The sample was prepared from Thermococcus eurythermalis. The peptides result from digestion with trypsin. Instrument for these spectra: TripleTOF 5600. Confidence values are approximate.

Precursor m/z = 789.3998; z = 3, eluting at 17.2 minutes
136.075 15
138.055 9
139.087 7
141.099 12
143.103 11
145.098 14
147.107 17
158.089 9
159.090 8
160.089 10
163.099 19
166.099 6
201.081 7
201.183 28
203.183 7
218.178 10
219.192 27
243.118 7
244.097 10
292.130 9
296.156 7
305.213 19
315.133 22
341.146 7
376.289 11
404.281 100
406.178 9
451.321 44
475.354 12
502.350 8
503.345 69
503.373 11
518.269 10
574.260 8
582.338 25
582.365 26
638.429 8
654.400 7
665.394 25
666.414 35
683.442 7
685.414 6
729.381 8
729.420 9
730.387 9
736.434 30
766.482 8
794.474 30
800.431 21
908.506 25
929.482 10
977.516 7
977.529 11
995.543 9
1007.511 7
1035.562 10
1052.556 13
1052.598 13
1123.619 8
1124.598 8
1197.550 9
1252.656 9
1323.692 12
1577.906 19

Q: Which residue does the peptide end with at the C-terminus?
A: K, lysine.

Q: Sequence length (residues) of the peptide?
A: Residue count: 16.

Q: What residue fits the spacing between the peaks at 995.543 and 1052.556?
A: Difference 57.013, in line with glycine (G) (residue mass 57.021).

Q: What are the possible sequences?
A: [iTRAQ8plex]-VVYQNSGAEANEAM[Oxidation]MK[iTRAQ8plex]
Probability correct: 0.95

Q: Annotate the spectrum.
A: 451.321 y1 +K[iTRAQ8plex] | 582.365 y2 +M | 729.381 y3 +M[Oxidation] | 800.431 y4 +A | 929.482 y5 +E | 404.281 b1 +[iTRAQ8plex]-V | 503.345 b2 +V | 666.414 b3 +Y | 794.474 b4 +Q | 908.506 b5 +N | 995.543 b6 +S | 1052.556 b7 +G | 1123.619 b8 +A | 1252.656 b9 +E | 1323.692 b10 +A | 665.394 y3-CH4SO | 736.434 y4-CH4SO | 977.529 b6-H2O | 1035.562 b7-NH3 | 376.289 a1 | 475.354 a2 | 638.429 a3 | 766.482 a4 | 292.130 internal-YQ | 315.133 internal-EAN | 136.075 Imm-Y | 305.213 tag ion

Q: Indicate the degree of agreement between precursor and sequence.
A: Theoretical m/z = 789.4029, thus error = -3.9 ppm.

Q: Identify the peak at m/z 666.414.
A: mz=666.414; ion=b3; description=the first 3 residues (VVY), charge 1+